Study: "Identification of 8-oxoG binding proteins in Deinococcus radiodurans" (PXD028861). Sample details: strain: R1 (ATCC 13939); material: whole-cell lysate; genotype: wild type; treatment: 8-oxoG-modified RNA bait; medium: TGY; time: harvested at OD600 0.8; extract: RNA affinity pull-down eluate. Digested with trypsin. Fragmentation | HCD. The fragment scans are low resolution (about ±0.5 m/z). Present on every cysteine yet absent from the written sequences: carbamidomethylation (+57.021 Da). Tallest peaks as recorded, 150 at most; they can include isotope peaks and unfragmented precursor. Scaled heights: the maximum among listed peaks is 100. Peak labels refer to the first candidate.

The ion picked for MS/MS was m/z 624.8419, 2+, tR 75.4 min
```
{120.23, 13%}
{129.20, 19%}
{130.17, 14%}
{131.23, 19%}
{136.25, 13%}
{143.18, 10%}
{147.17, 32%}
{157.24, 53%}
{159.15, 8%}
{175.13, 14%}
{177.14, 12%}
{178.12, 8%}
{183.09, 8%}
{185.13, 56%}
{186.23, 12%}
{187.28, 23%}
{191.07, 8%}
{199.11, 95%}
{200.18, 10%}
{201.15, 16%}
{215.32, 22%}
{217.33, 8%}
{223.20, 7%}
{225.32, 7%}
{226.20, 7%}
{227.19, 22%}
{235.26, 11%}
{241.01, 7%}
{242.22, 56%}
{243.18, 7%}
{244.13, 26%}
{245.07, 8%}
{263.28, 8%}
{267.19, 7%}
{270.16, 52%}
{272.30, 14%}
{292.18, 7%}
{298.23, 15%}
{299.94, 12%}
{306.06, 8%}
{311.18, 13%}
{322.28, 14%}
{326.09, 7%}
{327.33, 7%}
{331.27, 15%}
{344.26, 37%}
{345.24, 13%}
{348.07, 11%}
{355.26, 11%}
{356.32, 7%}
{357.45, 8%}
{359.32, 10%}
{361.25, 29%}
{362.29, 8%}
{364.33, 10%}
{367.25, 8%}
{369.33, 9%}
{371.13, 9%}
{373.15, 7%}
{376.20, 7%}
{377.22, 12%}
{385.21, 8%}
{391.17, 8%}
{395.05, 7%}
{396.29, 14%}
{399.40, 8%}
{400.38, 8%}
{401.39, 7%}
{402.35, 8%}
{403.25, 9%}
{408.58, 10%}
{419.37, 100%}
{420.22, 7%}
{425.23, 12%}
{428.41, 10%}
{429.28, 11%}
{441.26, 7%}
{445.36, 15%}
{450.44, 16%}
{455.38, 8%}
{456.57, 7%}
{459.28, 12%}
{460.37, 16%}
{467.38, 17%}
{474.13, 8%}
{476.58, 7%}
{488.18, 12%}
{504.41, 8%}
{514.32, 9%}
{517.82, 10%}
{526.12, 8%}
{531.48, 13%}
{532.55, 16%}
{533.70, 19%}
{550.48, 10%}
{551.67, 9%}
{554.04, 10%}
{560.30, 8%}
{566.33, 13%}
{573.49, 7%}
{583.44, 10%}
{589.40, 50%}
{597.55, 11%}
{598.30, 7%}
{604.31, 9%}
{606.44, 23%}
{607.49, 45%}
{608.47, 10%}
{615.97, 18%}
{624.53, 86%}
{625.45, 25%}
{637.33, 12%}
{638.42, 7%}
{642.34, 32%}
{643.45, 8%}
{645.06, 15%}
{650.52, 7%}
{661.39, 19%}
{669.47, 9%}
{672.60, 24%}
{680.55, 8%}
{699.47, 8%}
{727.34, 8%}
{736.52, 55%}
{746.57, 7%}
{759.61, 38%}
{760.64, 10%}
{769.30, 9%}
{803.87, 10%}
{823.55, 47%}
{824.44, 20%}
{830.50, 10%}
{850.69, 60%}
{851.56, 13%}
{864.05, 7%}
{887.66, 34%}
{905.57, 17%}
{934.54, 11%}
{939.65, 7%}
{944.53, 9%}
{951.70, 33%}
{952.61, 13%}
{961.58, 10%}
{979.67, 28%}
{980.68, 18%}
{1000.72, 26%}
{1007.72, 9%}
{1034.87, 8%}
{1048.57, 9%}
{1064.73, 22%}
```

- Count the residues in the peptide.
  Residue count: 11.

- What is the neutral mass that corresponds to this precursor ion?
  1247.669 Da, from (m/z − 1.00728) × 2.

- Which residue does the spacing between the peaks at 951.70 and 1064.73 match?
  Delta = 113.03; match: leucine or isoleucine (L/I) (residue mass 113.08).

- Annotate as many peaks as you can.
  322.28	y2
419.37	y3
532.55	y4
589.40	y5
736.52	y6
823.55	y7
951.70	y8
1064.73	y9
185.13	b2
298.23	b3
830.50	b8
402.35	y3-NH3
934.54	y8-NH3
699.47	b7-H2O
157.24	a2 or y1-H2O
615.97	p-H2O 2+
120.23	imm F
420.22	y3 isotope
824.44	y7 isotope
952.61	y8 isotope

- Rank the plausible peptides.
  ALLQSM(+15.99)GLPFR (high, 99%)

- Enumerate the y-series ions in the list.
  y2, y3, y4, y5, y6, y7, y8 and y9.

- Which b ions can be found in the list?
  b2, b3 and b8.